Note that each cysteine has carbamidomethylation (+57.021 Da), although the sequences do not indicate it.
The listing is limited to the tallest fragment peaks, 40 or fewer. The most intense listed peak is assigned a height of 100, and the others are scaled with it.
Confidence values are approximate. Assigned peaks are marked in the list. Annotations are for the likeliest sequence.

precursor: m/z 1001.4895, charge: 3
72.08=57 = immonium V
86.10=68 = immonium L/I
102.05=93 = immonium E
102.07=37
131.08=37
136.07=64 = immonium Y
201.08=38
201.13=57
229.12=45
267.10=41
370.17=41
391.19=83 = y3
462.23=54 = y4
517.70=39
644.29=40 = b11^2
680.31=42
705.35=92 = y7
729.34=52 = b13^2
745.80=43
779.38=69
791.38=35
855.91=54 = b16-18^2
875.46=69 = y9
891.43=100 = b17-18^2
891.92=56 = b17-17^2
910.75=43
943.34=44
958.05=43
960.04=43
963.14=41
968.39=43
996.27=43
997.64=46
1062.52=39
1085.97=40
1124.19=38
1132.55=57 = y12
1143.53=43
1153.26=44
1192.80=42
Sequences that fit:
* TYGQK[+43.0058]AVDSMYAVVATAAADAGLATAASER	outside chance, 25%
* [+43.0058]-TYGQKAVDSMYAVVATAAADAGLATAASER	outside chance, 10%
* something unlisted	favoured, 65%
The peaks do not settle the modification site.
Measured neutral mass: 3001.447 Da

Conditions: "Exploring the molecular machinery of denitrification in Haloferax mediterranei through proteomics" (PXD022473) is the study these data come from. The sample was prepared from Haloferax mediterranei ATCC 33500. Recorded for this sample: strain: R-4 (ATCC 33500); material: membrane fraction (detergent micelles); genotype: wild type; treatment: anaerobic with 50 mM nitrate (denitrifying); time: 6 days anaerobic incubation; medium: 20% salt water with 0.5% yeast extract; extract: Triton X-100 solubilised membrane proteins; method: reversed-phase peptide LC, positive ESI QTOF, Auto MS/MS. Enzyme: trypsin. Method used for fragmentation: CID.